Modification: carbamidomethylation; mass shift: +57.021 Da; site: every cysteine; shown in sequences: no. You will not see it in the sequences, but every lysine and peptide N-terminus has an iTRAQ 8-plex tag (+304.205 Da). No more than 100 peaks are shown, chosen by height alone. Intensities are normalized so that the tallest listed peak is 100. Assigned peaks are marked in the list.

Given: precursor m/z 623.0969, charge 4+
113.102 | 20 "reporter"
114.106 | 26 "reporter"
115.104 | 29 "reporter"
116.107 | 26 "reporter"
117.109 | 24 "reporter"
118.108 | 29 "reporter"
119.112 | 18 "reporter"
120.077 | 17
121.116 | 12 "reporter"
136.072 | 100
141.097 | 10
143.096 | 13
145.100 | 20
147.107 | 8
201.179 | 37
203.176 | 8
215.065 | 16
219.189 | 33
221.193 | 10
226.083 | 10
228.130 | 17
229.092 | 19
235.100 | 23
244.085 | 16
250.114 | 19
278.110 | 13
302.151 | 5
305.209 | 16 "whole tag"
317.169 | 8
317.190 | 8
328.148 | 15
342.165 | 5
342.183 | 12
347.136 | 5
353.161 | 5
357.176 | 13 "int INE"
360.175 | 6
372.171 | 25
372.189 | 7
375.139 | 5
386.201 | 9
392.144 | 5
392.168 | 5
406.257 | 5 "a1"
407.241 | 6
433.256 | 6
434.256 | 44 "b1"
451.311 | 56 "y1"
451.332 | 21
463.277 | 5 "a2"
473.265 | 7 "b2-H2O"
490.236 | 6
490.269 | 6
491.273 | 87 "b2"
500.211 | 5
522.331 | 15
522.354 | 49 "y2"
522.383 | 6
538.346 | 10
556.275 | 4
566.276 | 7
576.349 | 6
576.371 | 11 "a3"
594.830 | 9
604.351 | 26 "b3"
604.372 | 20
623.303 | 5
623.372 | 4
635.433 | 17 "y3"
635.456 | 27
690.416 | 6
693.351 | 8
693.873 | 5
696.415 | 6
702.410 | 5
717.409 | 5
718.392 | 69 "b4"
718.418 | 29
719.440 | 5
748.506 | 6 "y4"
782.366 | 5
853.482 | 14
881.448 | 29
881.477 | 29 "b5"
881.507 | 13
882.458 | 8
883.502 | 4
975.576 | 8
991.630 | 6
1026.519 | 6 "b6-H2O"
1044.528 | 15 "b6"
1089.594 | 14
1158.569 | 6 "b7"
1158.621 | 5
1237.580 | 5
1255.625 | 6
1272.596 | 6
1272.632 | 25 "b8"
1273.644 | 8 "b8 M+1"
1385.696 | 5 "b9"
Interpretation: EGINYYNNLINELLAK
Match probability: 99%
Molecular formula: C99[13C]14H181N27[15N]2O33
Calculated mass: 2488.3787 Da
Error: -8.1 ppm
Explained intensity: 44%
Cleavages seen: 13 of 15
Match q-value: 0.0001
Precursor neutral mass: 2488.358 Da

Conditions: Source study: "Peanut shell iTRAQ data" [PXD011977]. The origin of the sample is Arachis hypogaea. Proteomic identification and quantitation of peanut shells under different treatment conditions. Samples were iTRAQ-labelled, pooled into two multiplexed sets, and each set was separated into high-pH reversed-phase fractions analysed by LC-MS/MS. Sample details: run type: fraction series; material: shell; extract: high-pH reversed-phase peptide fraction; itraq channels: mixed treatment conditions. Protein digestion was performed with trypsin. Acquisition instrument: TripleTOF 5600.